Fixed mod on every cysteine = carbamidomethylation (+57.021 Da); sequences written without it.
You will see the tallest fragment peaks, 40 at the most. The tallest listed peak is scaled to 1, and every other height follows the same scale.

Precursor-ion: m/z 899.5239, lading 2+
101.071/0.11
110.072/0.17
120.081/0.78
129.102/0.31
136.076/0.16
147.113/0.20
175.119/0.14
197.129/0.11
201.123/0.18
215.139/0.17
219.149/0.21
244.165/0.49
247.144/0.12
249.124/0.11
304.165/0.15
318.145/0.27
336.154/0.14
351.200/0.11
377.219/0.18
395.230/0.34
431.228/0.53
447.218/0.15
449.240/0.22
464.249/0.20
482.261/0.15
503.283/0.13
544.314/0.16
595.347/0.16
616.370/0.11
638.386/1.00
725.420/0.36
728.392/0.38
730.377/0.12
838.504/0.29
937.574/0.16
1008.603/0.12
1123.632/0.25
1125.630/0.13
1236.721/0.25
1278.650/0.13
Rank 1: ISFTILDAVISPPTVPK, firm
Modifications: none | Elemental formula: C85H140N18O24 | Theoretical neutral mass: 1797.0288 Da | Precursor mass error: +2.5 ppm | Bond coverage: 11 of 16 | Protein's organism: Homo sapiens | Measured neutral mass: 1797.033 Da | Residues whose order the peaks leave open: I1-S2, F3-T4, P12-V15
Identified fragments:
101.071/0.11 = ?
110.072/0.17 = ?
120.081/0.78 = imm. F
129.102/0.31 = y_1-H2O+
136.076/0.16 = ?
147.113/0.20 = y_1+
175.119/0.14 = ?
197.129/0.11 = internal-VP
201.123/0.18 = b_2+
215.139/0.17 = internal-TI
219.149/0.21 = ?
244.165/0.49 = y_2+
247.144/0.12 = ?
249.124/0.11 = internal-FT
304.165/0.15 = ?
318.145/0.27 = internal-SFT-H2O
336.154/0.14 = internal-SFT
351.200/0.11 = ?
377.219/0.18 = ?
395.230/0.34 = internal-ISPP
431.228/0.53 = b_4-H2O+
447.218/0.15 = ?
449.240/0.22 = b_4+
464.249/0.20 = ?
482.261/0.15 = ?
503.283/0.13 = ?
544.314/0.16 = b_5-H2O+
595.347/0.16 = ?
616.370/0.11 = ?
638.386/1.00 = y_6+
725.420/0.36 = y_7+
728.392/0.38 = ?
730.377/0.12 = ?
838.504/0.29 = y_8+
937.574/0.16 = y_9+
1008.603/0.12 = y_10+
1123.632/0.25 = y_11+
1125.630/0.13 = ?
1236.721/0.25 = y_12+
1278.650/0.13 = ?

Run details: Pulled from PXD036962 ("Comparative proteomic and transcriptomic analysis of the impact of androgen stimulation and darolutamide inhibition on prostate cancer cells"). Species: Homo sapiens. Experimental condition: strain: VCaP; material: prostate cancer cell line. Enzyme used for proteolysis: trypsin. Tandem mass spectra were obtained on Q Exactive Plus by means of HCD fragmentation.